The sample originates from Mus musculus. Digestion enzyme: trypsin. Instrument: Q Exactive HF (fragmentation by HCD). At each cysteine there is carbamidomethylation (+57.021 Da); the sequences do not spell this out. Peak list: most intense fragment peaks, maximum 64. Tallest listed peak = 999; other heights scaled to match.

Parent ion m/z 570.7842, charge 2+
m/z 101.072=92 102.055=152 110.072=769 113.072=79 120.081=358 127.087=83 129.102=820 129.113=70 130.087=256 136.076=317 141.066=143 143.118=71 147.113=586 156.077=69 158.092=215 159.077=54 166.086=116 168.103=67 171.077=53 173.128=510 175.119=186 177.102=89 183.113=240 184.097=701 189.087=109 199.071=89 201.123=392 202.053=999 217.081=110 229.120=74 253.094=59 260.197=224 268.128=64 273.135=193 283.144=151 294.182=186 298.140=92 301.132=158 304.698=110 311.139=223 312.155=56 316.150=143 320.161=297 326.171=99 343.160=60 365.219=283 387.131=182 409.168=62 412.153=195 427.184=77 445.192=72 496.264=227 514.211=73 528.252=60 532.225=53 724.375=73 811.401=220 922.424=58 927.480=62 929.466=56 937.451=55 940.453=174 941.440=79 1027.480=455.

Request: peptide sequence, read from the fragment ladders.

The precursor's neutral mass is 1139.554 Da, given m/z 570.7842 and charge 2+.

y ladder, read from the C-terminal end, beginning with water plus a proton (19.018):
y1 147.113: +128.095 = K
y2 294.182: +147.069 = F
y3 365.219: +71.037 = A
y4 496.264: +131.045 = M
y? 724.375: +228.111 = a gap, perhaps D + L/I, or E + V, or M + P
y? 811.401: +87.026 = S
y? 940.453: +129.052 = E
y? 1027.480: +87.027 = S
What remains between the final y ion and the whole peptide (MH+)? 113.08 = L/I

Putting the steps together: LSES[gap 228.111]MAFK. This is not a full sequence. Mass does not tell L from I, so L stands for either.

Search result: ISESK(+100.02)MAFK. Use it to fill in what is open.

Gap 228.111 -> K(+100.02) (228.111)
Calculated mass 1139.553 Da; observed 1139.554 Da.

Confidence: 0.99
Matched peaks: 147.113: y1; 294.182: y2; 365.219: y3; 496.264: y4; 724.375: y5; 811.401: y6; 940.453: y7; 1027.480: y8; 201.123: b2; 129.102: y1-18; 130.087: y1-17; 922.424: y7-18; 183.113: b2-18; 312.155: b3-18; 173.128: a2; 427.184: internal-ESK(+100.02)-18; 445.192: internal-ESK(+100.02); 532.225: internal-SESK(+100.02); 102.055: imm. E; 120.081: imm. F